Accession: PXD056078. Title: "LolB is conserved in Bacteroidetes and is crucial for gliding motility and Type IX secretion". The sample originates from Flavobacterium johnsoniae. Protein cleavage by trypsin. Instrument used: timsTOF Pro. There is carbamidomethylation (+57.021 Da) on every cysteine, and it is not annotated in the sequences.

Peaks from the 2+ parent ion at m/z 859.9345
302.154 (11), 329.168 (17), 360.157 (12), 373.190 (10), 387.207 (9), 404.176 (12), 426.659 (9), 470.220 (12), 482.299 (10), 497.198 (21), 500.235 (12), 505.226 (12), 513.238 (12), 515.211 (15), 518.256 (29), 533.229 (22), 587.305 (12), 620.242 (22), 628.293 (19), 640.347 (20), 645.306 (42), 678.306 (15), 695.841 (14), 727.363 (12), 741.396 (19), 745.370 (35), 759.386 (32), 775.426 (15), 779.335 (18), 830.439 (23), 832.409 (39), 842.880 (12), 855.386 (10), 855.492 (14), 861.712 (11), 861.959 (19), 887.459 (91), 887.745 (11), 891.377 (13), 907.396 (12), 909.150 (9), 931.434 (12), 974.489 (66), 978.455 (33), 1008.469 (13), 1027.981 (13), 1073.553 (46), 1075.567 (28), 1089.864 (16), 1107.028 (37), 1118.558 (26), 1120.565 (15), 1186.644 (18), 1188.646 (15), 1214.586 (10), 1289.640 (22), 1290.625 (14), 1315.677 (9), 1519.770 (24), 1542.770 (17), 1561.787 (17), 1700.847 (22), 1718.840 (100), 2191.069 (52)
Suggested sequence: SASASEIVSGALQDLDR (0.99)
Mods: none
Chemical formula: C70H119N21O29
Cleavages seen: 8 of 16
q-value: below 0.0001
Order taken from the database: S1-S5, I7-V8, D14-R17
Peak labels: b5 = 404.176 | a6 = 505.226 | b6-H2O = 515.211 | y4 = 518.256 | b6 = 533.229 | b7-H2O = 628.293 | b8-H2O = 727.363 | y6-H2O = 741.396 | b8 = 745.370 | y6 = 759.386 | y7 = 830.439 | b9 = 832.409 | y8 = 887.459 | y9 = 974.489 | b12 = 1073.553 | y11 = 1186.644 | y12 = 1315.677 | y15-H2O = 1542.770